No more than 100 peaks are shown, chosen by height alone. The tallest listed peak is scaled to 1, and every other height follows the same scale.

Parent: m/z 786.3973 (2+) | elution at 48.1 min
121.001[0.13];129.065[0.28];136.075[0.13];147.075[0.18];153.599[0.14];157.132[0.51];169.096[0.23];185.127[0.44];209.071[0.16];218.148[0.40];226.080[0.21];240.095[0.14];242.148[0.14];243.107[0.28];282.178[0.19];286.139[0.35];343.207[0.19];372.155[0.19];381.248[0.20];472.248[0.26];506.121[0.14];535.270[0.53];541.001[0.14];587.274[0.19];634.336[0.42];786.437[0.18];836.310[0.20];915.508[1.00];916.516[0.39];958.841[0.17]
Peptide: DGLQNEPAIVSTEAK, 90%
Chemical formula: C66H110N18O26
Precursor mass error: -2.4 ppm
Matched intensity: 43%
Bond coverage: 5 of 14
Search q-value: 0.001
Protein: 3-hydroxymethyl-3-methylglutaryl-CoA lyase, cytoplasmic (Hmgcll, A0A0K2G6L9)
Location: 48-62
Neutral mass: 1570.780 Da
Residues whose order the peaks leave open: D1-L3, Q4-E6, P7-I9, S11-E13, A14-K15
Marked peaks: 218.15 y2, 535.27 y5, 634.34 y6, 915.51 y9, 286.14 b3, 282.18 int. PAI, 381.25 int. PAIV, 916.52 y9 isotope

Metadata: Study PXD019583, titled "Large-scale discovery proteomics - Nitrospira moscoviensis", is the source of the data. Derived from Nitrospira moscoviensis. Sample details: run type: fraction series; strain: M-1; genome: NZ_CP011801.1; material: cells; medium: NOB mineral salts medium with nitrite; setting: membrane bioreactor, steady state; extract: soluble protein fraction, high pH reversed-phase fractionated; fraction: high pH fraction 2. Digestion protease: trypsin. The mass spectrometer was Q Exactive.